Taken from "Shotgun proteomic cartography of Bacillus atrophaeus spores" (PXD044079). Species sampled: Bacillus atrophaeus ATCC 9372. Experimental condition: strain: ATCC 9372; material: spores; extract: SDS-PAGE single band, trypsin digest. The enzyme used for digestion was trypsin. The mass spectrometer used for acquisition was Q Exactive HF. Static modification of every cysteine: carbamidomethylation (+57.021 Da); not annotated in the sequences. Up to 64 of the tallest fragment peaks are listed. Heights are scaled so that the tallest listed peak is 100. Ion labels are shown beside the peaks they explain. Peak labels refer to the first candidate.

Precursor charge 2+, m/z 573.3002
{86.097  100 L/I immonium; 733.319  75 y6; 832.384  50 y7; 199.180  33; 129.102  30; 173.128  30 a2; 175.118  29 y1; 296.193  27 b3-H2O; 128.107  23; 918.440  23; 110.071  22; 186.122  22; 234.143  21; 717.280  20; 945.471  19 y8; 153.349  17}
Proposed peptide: VTIVSNNNER
Confidence: 0.90
PTMs: none
Chemical formula: C46H80N16O18
Error: +1.9 ppm
Backbone bonds with an ion: 4 of 9
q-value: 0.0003
Protein match: Hydrolase (BATR1942_11160, A0ABM5LYZ8)
Position in protein: 65-74
Taxon: Bacillus atrophaeus
Order taken from the database: V1-T2, S5-E9